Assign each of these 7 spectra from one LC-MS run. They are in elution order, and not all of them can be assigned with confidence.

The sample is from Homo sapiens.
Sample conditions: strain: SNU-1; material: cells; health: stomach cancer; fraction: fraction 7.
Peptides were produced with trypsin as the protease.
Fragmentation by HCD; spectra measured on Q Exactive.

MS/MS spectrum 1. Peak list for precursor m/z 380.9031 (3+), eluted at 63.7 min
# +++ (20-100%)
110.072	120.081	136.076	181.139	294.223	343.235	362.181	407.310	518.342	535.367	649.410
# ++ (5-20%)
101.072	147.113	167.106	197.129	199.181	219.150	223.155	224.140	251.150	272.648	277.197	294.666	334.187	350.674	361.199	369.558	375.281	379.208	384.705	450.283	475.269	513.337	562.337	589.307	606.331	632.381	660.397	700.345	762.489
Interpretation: QLHLNQLIR(+6.02), 99%
Mass error: +0.4 ppm; Cleavages seen: 7 of 8; From protein: DNA replication licensing factor MCM2 (MCM2, P49736)
Identified fragments: y1 181.139, y2 294.223, y3 407.310, y4 535.367, y5 649.410, y6 762.489, y7++ 450.283, b3 379.208, b5 606.331, y2-NH3 277.197, y4-NH3 518.342, y5-NH3 632.381, b2-H2O 224.140, b3-H2O 361.199, b3-NH3 362.181, b4-NH3 475.269, b5-NH3 589.307, b5-H2O++ 294.666, a1 101.072, int(LH-CO) 223.155, int(LH) 251.150, H immonium 110.072

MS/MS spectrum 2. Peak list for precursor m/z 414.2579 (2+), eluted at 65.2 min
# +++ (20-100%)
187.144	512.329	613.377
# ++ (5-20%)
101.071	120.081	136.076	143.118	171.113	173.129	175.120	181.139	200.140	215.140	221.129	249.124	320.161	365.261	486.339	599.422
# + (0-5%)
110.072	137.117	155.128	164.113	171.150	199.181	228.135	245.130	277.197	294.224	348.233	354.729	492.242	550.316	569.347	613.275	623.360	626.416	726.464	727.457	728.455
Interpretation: TLTFALR(+6.02), 99%
Mass error: +0.5 ppm; Cleavages seen: 6 of 6; From protein: m7GpppX diphosphatase (DCPS, Q96C86)
Identified fragments: y1 181.139, y2 294.224, y3 365.261, y4 512.329, y5 613.377, y6 726.464, b2 215.140, y1-NH3 164.113, y2-NH3 277.197, y3-NH3 348.233, y6-H2O++ 354.729, a2 187.144, int(TF-CO) 221.129, int(TF) 249.124, int(TFA) 320.161, F immonium 120.081

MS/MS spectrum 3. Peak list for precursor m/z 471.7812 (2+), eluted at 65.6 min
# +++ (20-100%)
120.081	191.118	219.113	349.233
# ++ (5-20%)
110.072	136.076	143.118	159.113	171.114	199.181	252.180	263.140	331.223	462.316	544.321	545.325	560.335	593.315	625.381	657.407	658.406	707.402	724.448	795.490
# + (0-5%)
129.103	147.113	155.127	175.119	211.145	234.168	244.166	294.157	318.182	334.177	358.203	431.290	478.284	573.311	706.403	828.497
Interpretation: FAVYLPPK(+8.01), 99%
Mass error: +1.3 ppm; Cleavages seen: 7 of 7; From protein: S-formylglutathione hydrolase (ESD, P10768)
Identified fragments: y1 155.127, y2 252.180, y3 349.233, y4 462.316, y5 625.381, y6 724.448, y7 795.490, b2 219.113, b3 318.182, y2-H2O 234.168, y3-H2O 331.223, a2 191.118, int(AV-CO) 143.118, int(AV) 171.114, int(LP) 211.145, int(VY) 263.140, int(AVY) 334.177, F immonium 120.081, Y immonium 136.076

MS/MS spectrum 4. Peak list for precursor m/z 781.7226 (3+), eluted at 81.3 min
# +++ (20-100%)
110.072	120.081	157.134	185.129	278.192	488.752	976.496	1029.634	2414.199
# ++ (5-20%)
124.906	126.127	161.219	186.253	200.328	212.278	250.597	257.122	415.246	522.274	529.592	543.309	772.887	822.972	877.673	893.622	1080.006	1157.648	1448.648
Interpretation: AIEEGVNHMWTVSAFQQHPR(+6.02), 85%
Mass error: +5.9 ppm; Cleavages seen: 5 of 19
Identified fragments: y2 278.192, y3 415.246, y4 543.309, y8 976.496, y8++ 488.752, y18++ 1080.006, b2 185.129, a2 157.134, int(QQ) 257.122, H immonium 110.072, F immonium 120.081

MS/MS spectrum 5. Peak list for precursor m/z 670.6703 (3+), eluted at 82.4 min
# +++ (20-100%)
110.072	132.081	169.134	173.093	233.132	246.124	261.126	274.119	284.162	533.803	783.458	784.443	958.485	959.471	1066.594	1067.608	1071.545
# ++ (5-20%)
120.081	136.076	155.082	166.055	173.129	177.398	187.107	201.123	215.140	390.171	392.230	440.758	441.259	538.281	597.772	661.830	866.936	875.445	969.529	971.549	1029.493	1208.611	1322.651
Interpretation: unidentified

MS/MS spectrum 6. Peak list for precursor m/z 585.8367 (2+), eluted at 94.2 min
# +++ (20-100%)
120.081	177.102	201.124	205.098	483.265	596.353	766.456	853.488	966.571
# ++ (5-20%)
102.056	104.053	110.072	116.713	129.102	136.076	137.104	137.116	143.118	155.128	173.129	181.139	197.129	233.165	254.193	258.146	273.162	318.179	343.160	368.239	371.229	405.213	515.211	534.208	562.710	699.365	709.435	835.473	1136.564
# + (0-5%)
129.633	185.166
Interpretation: GFLSGLLDNVK(+8.01), 99%
Mass error: +4.5 ppm; Cleavages seen: 9 of 10; From protein: Mitochondrial import inner membrane translocase subunit TIM44 (TIMM44, O43615)
Identified fragments: y1 155.128, y2 254.193, y3 368.239, y4 483.265, y5 596.353, y6 709.435, y7 766.456, y8 853.488, y9 966.571, b2 205.098, b3 318.179, b4 405.213, y1-H2O 137.116, y8-H2O 835.473, a2 177.102, int(LS-CO) 173.129, int(LS) 201.124, int(LSG) 258.146, int(LDN) 343.160, int(LSGL) 371.229, F immonium 120.081

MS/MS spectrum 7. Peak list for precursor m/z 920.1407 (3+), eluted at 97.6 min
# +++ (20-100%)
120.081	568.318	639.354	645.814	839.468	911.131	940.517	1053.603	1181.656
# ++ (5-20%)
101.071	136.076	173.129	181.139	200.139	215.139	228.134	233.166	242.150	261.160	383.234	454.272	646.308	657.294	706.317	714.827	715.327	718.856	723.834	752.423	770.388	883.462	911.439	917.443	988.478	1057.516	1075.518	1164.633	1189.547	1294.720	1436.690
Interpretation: FAAEHTIFASNTSSLQITSIANATTR(+6.02), 99%
Mass error: -1.0 ppm; Cleavages seen: 18 of 25; From protein: Hydroxyacyl-coenzyme A dehydrogenase, mitochondrial (HADH, Q16836)
Identified fragments: y1 181.139, y3 383.234, y4 454.272, y5 568.318, y6 639.354, y7 752.423, y8 839.468, y9 940.517, y10 1053.603, y11 1181.656, y12 1294.720, b6 657.294, b7 770.388, b8 917.443, b9 988.478, b10 1075.518, b11 1189.547, b12++ 645.814, y11-NH3 1164.633, b10-H2O 1057.516, b14-H2O++ 723.834, int(TI) 215.139, int(IF-CO) 233.166, int(LQ) 242.150, int(IF) 261.160, Q immonium 101.071, F immonium 120.081